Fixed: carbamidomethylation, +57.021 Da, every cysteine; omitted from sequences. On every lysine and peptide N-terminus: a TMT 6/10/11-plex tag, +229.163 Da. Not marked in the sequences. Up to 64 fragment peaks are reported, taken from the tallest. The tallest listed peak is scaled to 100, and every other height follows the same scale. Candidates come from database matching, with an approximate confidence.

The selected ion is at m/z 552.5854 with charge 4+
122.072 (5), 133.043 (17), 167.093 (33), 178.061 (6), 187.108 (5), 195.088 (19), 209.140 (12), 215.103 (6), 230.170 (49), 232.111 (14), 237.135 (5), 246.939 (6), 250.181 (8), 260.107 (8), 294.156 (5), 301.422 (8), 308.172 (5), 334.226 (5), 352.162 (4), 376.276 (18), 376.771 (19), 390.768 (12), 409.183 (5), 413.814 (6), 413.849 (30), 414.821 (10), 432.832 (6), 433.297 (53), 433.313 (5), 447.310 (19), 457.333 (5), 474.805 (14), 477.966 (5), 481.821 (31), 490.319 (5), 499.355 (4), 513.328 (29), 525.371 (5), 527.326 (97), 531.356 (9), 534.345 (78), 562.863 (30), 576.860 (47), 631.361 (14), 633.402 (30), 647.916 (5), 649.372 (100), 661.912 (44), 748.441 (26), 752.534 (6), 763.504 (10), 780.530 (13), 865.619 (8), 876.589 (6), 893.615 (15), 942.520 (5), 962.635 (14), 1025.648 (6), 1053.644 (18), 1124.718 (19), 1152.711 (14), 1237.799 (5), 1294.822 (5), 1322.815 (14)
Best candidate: LRAPIICVLGHVDTGK (99%)
PTMs: only the fixed ones
Theoretical neutral mass: 2206.3026 Da
Matched intensity: 77%
Backbone bonds with an ion: 13 of 15
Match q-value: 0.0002
Measured neutral mass: 2206.312 Da
Residues the ladder does not order: L1-R2, A3-P4
Annotated peaks:
* 649.372 = y4
* 527.326 = b7²⁺
* 534.345 = y3
* 433.297 = y2
* 230.170 = tag ion
* 576.860 = b8²⁺
* 661.912 = b10²⁺
* 167.093 = int GH-CO
* 633.402 = b9²⁺
* 748.441 = y5
* 447.310 = b6²⁺
* 195.088 = int GH
* 1124.718 = a8
* 376.276 = y1
* 1053.644 = b7
* 133.043 = C(cam) immonium
* 893.615 = b6
* 1322.815 = b10
* 232.111 = int CV-CO
* 1152.711 = b8
* 631.361 = y4-H2O
* 780.530 = b5
* 390.768 = b5²⁺
* 209.140 = int HV-CO
* 763.504 = b5-NH3
* 260.107 = int CV
* 865.619 = a6
* 250.181 = b2²⁺
* 876.589 = b6-NH3
* 215.103 = int VD
* 752.534 = a5
* 1025.648 = a7
* 409.183 = int GHVD
* 308.172 = int LGH
* 334.226 = b4²⁺
* 237.135 = int HV
* 187.108 = int VD-CO
* 294.156 = int GHV
* 942.520 = y7
* 1294.822 = a10
* 352.162 = int HVD
* 499.355 = b2

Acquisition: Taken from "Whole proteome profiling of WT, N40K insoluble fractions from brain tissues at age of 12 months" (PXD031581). Material from Mus musculus was analysed. Hippocampus extracted with RIPA; insoluble pellet in 8 M urea/2% SDS, in-gel digestion, TMT labeling, basic pH RP-HPLC into 80 fractions, 2.5 h C18 nanoLC gradient, Q Exactive HF data-dependent MS/MS. Sample details: run type: fraction series; material: hippocampus; time: 12 months of age; extract: RIPA-insoluble fraction (8 M urea, 2% SDS); tmt mix: wild type and N40K transgenic; fraction: 36. Cleaved with trypsin. Setup: Q Exactive HF, HCD.